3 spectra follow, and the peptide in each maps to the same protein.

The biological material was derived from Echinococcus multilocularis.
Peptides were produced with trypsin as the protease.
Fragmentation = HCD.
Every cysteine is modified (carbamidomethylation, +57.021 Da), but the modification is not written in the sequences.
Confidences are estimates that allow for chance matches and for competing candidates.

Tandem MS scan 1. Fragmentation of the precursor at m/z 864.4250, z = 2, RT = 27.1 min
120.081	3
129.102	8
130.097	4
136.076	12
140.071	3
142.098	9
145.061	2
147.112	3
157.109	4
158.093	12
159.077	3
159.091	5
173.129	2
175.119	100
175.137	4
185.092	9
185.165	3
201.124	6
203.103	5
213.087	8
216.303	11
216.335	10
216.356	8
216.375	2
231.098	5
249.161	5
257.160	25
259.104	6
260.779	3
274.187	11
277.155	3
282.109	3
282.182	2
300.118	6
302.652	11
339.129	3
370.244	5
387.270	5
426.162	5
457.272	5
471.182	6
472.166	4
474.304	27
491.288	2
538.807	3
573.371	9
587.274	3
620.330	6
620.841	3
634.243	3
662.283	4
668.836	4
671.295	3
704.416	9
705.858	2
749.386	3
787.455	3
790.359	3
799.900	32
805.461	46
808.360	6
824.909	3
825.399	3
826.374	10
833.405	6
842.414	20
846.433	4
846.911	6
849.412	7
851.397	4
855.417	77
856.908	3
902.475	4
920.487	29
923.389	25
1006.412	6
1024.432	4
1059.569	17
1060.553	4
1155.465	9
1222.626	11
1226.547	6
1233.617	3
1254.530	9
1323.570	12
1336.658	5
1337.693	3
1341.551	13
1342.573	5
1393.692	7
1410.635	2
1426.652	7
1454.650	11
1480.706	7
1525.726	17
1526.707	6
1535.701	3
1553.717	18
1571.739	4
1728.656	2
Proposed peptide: ETSGNYRDTMVSIVR
Probability: 99%
Peak annotations: y1 = 175.119, p-H2O 2+ = 855.417, y7 = 805.461, y14 2+ = 799.900, y8 = 920.487, y4 = 474.304, y2-NH3 = 257.160, b8 = 923.389, b14 = 1553.717, y9-NH3 = 1059.569, a14 = 1525.726, b12 = 1341.551, b12-H2O = 1323.570, y1-NH3 = 158.093, immonium Y = 136.076, y10-NH3 = 1222.626, b13 = 1454.650, y2 = 274.187, b11 = 1254.530, b10 = 1155.465, y6 = 704.416, y5 = 573.371, b2-H2O = 213.087, y13-NH3 = 1480.706, y12-NH3 = 1393.692, int. SGN = 259.104, b5-H2O = 471.182, a11 = 1226.547, b3-H2O = 300.118, b7 = 808.360, b9-H2O = 1006.412, int. SI = 201.124, y10 2+ = 620.330, a2 = 203.103, y4-NH3 = 457.272, y3 = 387.270, y11-NH3 = 1336.658, b2 = 231.098, y3-NH3 = 370.244, y1-H2O = 157.109, y8-H2O = 902.475, y11-NH3 2+ = 668.836, b9 = 1024.432, b12-H2O 2+ = 662.283, b5-NH3 = 472.166, b6-H2O = 634.243, b7-H2O = 790.359, y13 2+ = 749.386, y7-H2O = 787.455, b14-H2O = 1535.701, b12 2+ = 671.295, y9 2+ = 538.807, int. SG = 145.061, y12 2+ = 705.858, int. SI-CO = 173.129

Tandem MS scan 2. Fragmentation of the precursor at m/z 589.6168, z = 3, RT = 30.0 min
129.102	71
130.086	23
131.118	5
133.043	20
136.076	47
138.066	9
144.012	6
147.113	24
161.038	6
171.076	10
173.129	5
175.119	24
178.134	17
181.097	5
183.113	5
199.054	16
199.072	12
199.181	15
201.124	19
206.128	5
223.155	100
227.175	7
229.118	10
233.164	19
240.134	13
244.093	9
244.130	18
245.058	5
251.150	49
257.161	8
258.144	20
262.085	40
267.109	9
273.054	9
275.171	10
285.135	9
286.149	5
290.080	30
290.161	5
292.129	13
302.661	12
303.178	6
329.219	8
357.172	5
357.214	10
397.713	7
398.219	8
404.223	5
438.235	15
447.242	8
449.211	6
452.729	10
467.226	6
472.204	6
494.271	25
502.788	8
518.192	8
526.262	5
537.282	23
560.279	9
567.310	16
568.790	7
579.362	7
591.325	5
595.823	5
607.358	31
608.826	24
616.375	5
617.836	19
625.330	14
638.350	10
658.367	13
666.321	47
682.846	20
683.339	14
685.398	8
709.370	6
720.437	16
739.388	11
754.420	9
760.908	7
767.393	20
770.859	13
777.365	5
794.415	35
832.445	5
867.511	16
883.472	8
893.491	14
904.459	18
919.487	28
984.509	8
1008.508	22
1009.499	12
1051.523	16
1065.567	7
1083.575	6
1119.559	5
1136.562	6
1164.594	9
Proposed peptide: CEIDLQDVKEAYQR
Probability: 99%
Peak annotations: immonium Y = 136.076, y5 = 666.321, a2 = 262.085, y6 = 794.415, b2 = 290.080, y1 = 175.119, y4 = 537.282, y8 = 1008.508, y11 2+ = 682.846, a1 = 133.043, y7-H2O 2+ = 438.235, y10 2+ = 625.330, y7 = 893.491, y12 2+ = 739.388, int. VKE = 357.214, y9-NH3 2+ = 560.279, b4 = 518.192, y7 2+ = 447.242, y6 2+ = 397.713, y9 2+ = 568.790, y2 = 303.178, y3-NH3 = 449.211, y9 = 1136.562, int. DLQD = 472.204, y2-NH3 = 286.149, y9-NH3 = 1119.559

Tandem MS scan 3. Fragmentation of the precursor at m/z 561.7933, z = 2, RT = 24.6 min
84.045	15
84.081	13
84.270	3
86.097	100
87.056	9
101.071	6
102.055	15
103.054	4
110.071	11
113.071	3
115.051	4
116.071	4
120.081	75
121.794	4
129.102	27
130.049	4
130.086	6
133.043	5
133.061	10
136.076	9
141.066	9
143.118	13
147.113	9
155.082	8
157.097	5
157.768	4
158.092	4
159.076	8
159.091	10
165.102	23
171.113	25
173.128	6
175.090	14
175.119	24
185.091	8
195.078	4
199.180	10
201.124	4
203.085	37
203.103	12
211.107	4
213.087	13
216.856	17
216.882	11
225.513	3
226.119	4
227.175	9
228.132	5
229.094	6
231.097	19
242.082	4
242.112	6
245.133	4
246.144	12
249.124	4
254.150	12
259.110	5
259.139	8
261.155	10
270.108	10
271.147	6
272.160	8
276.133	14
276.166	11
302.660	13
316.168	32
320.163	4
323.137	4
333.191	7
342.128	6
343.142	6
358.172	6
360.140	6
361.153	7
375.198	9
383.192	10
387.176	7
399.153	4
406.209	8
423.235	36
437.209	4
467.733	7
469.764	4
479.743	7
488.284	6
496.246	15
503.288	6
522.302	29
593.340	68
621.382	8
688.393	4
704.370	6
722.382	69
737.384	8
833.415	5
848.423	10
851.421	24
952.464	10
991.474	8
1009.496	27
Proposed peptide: LGTEEAVFTR
Probability: 99%
Peak annotations: immonium L/I = 86.097, immonium F = 120.081, y6 = 722.382, y5 = 593.340, y3 = 423.235, y4 = 522.302, y9 = 1009.496, b2 = 171.113, y1 = 175.119, y7 = 851.421, int. TE = 231.097, y9-H2O 2+ = 496.246, immonium E = 102.055, immonium E-H2O = 84.045, int. TE-H2O = 213.087, a2 = 143.118, int. TE-CO = 203.103, b3-H2O = 254.150, y2 = 276.166, y8 = 952.464, b4-H2O = 383.192, int. GT-H2O = 141.066, y9-H2O = 991.474, y3-NH3 = 406.209, b3 = 272.160, int. GT = 159.076, y2-NH3 = 259.139, y8-H2O 2+ = 467.733, int. TEE = 360.140, int. TEE-H2O = 342.128, y6-H2O = 704.370, y7-H2O = 833.415, int. FT = 249.124, y1-NH3 = 158.092
Probably co-isolated: FQCSLLNNK/2 at m/z 562.28, with y1 = 147.113, y2 = 261.155, b2 = 276.133, y3 = 375.198, y4 = 488.284, y6 = 688.393, y7 = 848.423

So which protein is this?
Annexin (EmuJ_000330300, A0A068XXM5).

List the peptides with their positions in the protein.
LGTEEAVFTR (344-353), ETSGNYRDTMVSIVR (385-399), CEIDLQDVKEAYQR (434-447).

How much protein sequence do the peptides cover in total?
39 of the 475 residues, or 8%.